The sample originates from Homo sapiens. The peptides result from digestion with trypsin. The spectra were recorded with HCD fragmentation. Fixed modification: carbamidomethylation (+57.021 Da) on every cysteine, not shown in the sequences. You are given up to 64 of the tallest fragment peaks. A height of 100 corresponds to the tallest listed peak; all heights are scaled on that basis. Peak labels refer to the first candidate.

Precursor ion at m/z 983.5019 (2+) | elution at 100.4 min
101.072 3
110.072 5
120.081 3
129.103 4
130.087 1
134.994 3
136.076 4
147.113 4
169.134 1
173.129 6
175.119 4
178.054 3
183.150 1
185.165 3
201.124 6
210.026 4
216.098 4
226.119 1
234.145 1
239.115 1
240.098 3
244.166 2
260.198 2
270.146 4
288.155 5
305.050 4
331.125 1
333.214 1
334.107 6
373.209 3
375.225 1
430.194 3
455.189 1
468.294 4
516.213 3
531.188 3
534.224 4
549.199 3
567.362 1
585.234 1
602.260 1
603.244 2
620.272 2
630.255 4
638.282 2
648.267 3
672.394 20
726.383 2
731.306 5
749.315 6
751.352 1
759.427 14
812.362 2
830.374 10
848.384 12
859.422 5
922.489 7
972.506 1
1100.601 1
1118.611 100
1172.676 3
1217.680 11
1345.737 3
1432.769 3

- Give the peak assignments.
  immonium Q	101.072
y1-H2O	129.103
y1-NH3	130.087
immonium Y	136.076
y1	147.113
a2	173.129
b2	201.124
internal-SQ	216.098
y2	260.198
b3-H2O	270.146
b3	288.155
internal-DSQ	331.125
internal-SMD	334.107
y3	375.225
internal-DSQV	430.194
b5-H2O	516.213
b5	534.224
b6-H2O	603.244
y6	672.394
b7-H2O	731.306
b7	749.315
y7	759.427
b8-H2O	830.374
b8	848.384
y8	922.489
y10-H2O	1100.601
y10	1118.611
y11	1217.680
y12	1345.737
y13	1432.769

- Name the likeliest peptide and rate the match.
  SLSMDSQVPVYSPSIDLK
Probability: 0.99

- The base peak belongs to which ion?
  The signal at m/z 1118.611 corresponds to y10, namely the last 10 residues (PVYSPSIDLK), charge 1+.

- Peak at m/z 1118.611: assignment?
  m/z 1118.611 is labelled y10, which refers to the last 10 residues (PVYSPSIDLK), charge 1+.

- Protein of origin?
  Zinc finger and BTB domain-containing protein 21 (ZBTB21, Q9ULJ3), residues 343 to 360.